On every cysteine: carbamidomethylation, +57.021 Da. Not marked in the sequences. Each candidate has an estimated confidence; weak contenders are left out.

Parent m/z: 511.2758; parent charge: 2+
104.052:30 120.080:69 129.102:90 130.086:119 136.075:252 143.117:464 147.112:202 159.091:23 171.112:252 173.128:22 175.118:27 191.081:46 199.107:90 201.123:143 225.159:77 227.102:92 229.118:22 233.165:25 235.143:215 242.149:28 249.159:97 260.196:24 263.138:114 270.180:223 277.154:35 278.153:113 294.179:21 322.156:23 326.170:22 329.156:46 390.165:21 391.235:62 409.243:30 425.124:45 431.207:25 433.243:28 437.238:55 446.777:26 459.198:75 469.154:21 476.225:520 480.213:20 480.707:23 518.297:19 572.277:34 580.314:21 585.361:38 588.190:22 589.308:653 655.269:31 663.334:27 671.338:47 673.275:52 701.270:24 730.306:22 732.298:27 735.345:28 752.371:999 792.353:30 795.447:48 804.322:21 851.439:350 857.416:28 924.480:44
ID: GIVYIFN[-17.0265]GR (more likely than not, 70%)
Measured neutral mass: 1020.537 Da
Identified fragments:
* 175.118 = y1+
* 329.156 = y3+
* 476.225 = y4+
* 589.308 = y5+
* 752.371 = y6+
* 851.439 = y7+
* 171.112 = b2+
* 270.180 = b3+
* 433.243 = b4+
* 459.198 = y4-NH3+
* 572.277 = y5-NH3+
* 735.345 = y6-NH3+
* 143.117 = a2+
* 235.143 = internal-VY-CO
* 249.159 = internal-YI-CO
* 263.138 = internal-VY
* 277.154 = internal-YI
* 120.080 = imm F
* 136.075 = imm Y

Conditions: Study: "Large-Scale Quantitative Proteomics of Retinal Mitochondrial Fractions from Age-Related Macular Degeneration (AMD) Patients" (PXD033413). The biological source of the sample is Homo sapiens. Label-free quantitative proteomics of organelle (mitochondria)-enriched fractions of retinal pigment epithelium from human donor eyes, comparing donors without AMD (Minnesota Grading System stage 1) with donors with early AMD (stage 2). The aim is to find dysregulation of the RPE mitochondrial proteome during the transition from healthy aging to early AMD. Recorded for this sample: material: retinal pigment epithelium, organelle-enriched fraction; clinical group: no AMD (Minnesota Grading System stage 1). The digest was prepared with trypsin. Acquisition instrument: Orbitrap Fusion Lumos.